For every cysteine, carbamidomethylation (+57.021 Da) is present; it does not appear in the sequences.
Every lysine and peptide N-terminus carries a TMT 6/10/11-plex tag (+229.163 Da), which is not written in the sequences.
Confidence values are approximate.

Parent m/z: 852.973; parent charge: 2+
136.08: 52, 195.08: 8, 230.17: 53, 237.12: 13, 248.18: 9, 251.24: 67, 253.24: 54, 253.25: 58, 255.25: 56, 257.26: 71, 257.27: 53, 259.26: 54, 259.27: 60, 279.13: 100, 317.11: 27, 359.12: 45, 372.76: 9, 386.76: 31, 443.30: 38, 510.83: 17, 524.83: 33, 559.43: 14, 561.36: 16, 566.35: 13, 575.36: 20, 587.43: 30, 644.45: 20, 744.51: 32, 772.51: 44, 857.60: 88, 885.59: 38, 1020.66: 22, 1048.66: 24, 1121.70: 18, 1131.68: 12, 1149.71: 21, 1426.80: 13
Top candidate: KGQLYTYNPY
How sure: very high
Calculated monoisotopic mass: 1703.9289 Da
Bond coverage: 7 of 9
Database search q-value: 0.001
Neutral mass: 1703.931 Da
Cleavage: one end was not made by the enzyme
Order taken from the database: Y7-N8, P9-Y10
Fragment ions:
- 136.08: Imm-Y
- 230.17: cleaved tag
- 279.13: y2
- 524.83: b5 2+
- 559.43: a1
- 566.35: b6-H2O 2+
- 575.36: b6 2+
- 587.43: b1
- 644.45: b2
- 744.51: a3
- 772.51: b3
- 857.60: a4
- 885.59: b4
- 1020.66: a5
- 1048.66: b5
- 1131.68: b6-H2O
- 1149.71: b6

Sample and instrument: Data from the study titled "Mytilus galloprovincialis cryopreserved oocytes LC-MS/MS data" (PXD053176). The material is from Mytilus galloprovincialis. Sample conditions: material: oocytes; multiplexed conditions: seawater control, DMSO 1.5 M, ethylene glycol 1.5 M, each cryoprotectant with flash freezing or monitored slow freezing; fraction: 6. For digestion, trypsin was used. Instrument | LTQ Orbitrap Elite.